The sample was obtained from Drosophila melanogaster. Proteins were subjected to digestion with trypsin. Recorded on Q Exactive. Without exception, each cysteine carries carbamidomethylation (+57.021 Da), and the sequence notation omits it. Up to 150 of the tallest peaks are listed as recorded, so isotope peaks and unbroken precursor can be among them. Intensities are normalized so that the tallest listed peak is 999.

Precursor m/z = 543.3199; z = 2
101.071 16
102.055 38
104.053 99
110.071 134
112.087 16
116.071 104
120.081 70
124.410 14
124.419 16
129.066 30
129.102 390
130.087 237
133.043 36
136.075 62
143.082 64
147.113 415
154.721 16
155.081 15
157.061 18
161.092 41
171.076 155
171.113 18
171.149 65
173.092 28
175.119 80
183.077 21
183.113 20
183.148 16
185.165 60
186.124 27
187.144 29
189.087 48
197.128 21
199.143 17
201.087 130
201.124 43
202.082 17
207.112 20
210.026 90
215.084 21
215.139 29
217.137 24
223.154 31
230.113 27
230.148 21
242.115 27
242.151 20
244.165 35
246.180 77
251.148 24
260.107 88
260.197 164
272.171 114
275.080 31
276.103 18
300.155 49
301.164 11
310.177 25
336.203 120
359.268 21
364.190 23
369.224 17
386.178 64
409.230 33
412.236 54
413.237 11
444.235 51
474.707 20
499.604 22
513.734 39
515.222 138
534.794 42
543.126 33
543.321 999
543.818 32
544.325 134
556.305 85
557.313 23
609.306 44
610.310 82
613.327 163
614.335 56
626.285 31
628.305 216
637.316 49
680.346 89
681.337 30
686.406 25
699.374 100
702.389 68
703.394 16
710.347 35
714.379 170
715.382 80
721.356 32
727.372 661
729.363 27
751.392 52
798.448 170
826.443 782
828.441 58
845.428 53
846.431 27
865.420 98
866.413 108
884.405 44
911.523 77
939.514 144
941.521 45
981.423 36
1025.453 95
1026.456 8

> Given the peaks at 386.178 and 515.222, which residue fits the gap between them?
They sit 129.044 apart, and that matches glutamate (E) (residue mass 129.043).

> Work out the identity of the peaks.
147.113 [y1 +K] | 260.197 [y2 +I] | 359.268 [y3 +V] | 386.178 [b3 +RND] | 515.222 [b4 +E] | 628.305 [b5 +I] | 727.372 [b6 +V] | 364.190 [b6++] | 826.443 [b7 +V] | 129.102 [y1-H2O] | 130.087 [y1-NH3] | 911.523 [y8-H2O] | 710.347 [b6-NH3] | 699.374 [a6] | 798.448 [a7] | 543.321 [precursor++] | 102.055 [immonium E] | 112.087 [immonium R-NH3] | 543.818 [precursor++ M+1]

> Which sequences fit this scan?
RNDEIVVIK, 0.99

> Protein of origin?
Occludin-Related Y (ORY, Q5LJN3), residues 644 to 652.

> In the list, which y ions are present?
y1, y2 and y3.